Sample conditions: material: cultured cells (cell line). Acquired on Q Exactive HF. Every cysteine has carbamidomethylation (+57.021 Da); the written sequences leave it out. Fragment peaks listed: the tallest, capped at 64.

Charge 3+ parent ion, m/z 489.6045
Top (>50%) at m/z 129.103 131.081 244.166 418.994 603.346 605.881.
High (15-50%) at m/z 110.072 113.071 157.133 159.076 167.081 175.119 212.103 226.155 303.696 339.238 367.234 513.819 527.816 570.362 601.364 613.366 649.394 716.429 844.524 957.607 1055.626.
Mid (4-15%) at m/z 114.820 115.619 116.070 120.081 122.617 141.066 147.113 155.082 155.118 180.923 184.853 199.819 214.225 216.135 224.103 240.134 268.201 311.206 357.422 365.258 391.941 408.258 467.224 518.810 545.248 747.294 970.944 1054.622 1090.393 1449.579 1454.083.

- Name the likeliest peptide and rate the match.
  ASAIS[Phospho]IKLGSSKPK, 99%

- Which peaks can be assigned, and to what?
  - 129.103: y_1-H2O
- 131.081: a_2
- 141.066: b_2-H2O
- 147.113: y_1
- 159.076: b_2
- 212.103: b_3-H2O
- 216.135: int SK
- 226.155: y_2-H2O
- 244.166: y_2
- 513.819: y_10-H3PO4++
- 570.362: y_11-H3PO4++
- 603.346: y_6
- 605.881: y_12-H3PO4++
- 649.394: y_13-H3PO4++
- 716.429: y_7
- 844.524: y_8
- 957.607: y_9

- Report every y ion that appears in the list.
  y1, y2, y6, y7, y8 and y9.